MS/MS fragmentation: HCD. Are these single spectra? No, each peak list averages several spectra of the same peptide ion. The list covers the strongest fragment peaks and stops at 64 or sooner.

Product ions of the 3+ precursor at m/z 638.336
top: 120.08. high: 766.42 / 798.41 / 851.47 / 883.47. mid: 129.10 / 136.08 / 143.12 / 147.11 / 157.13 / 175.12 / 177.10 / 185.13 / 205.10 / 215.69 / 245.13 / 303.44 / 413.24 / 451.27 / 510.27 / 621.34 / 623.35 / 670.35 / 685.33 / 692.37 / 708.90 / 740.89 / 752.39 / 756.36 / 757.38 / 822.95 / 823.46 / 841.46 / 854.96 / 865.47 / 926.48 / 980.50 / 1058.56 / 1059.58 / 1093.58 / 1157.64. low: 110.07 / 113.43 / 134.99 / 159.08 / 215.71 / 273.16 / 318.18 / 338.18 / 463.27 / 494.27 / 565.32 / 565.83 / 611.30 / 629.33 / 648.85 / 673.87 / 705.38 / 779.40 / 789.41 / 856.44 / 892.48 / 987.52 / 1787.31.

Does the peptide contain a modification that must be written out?
Yes. To be listed: oxidation on M14.

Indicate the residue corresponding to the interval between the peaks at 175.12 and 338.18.
Subtraction gives 163.06, which matches the residue mass of tyrosine (Y) (163.06).

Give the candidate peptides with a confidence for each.
FGIDALRVDAVASM[Oxidation]IYR
Probability correct: 99%
Other contenders: nothing close

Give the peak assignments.
| m/z | ion |
|---|---|
| 120.08 | imm(F) |
| 798.41 | y14^2+ |
| 883.47 | y16^2+ |
| 766.42 | y14-CH4SO^2+ |
| 851.47 | y16-CH4SO^2+ |
| 205.10 | b2 |
| 854.96 | y15^2+ |
| 756.36 | y6 |
| 708.90 | y13-CH4SO^2+ |
| 740.89 | y13^2+ |
| 823.46 | y15-CH4SO^2+ isotope |
| 685.33 | y5 |
| 692.37 | y6-CH4SO |
| 1058.56 | b10 |
| 822.95 | y15-CH4SO^2+ |
| 175.12 | y1 |
| 177.10 | a2 |
| 185.13 | internal AL |
| 621.34 | y5-CH4SO |
| 757.38 | y6 isotope |
| 157.13 | internal AL-CO |
| 1059.58 | b10 isotope |
| 1157.64 | b11 |
| 451.27 | y3 |
| 136.08 | imm(Y) |
| 413.24 | internal IDAL |
| 926.48 | y8 |
| 987.52 | b9 |
| 338.18 | y2 |
| 648.85 | y11^2+ |
| 705.38 | y12^2+ |
| 789.41 | y14-H2O^2+ |
| 494.27 | b9^2+ |
| 159.08 | internal AS |
| 318.18 | b3 |
| 779.40 | b15-H2O^2+ |

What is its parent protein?
1,4-alpha-glucan branching enzyme GlgB (glgB, P07762), residues 397 to 413.

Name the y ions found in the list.
y1, y2, y3, y5, y6, y8, y11, y12, y13, y14, y15 and y16.

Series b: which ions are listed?
b2, b3, b9, b10 and b11.